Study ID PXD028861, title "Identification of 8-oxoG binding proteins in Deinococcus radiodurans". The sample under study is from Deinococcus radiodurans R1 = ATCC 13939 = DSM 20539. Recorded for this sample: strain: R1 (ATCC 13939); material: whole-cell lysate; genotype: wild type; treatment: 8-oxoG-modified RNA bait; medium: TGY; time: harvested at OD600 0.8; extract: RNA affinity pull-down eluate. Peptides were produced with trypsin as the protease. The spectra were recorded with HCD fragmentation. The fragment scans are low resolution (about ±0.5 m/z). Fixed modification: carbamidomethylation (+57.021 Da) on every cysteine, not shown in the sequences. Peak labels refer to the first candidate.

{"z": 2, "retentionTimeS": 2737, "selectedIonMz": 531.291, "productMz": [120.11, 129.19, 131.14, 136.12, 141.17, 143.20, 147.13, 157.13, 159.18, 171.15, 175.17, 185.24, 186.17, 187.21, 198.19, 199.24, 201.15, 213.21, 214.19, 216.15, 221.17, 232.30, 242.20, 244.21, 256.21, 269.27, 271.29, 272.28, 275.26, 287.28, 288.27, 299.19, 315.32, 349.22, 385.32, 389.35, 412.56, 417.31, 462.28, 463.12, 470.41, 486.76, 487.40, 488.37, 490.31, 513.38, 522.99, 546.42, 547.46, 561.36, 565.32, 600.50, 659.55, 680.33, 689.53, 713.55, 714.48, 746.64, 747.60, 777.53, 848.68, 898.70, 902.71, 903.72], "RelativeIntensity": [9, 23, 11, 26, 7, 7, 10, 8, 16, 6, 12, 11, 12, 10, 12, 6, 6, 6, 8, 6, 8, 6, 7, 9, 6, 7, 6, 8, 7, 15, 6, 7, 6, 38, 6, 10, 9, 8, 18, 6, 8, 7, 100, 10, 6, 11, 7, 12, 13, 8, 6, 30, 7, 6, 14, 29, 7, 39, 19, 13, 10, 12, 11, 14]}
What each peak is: y4 487.40 | b3 349.22 | y5 600.50 | y6 713.55 | b4 462.28 | y1 175.17 | y8 898.70 | y4 13C 488.37 | y4(2+) 244.21 | y4-NH3 470.41 | y1-H2O 157.13 | b2 221.17 | y6 13C 714.48 | b4 13C 463.12
Likeliest peptide: YGQLIPSQR (confidence 99%)
Modified residues: none
Molecular formula: C47H76N14O14
Theoretical neutral mass: 1060.5665 Da
Intensity explained: 37%
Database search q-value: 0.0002
Source protein: Coenzyme Q-binding protein COQ10 START domain-containing protein (DR_1590, Q9RU06)
Protein positions: 72-80
Protein's organism: Deinococcus radiodurans
Order not shown by the fragments: P6-Q8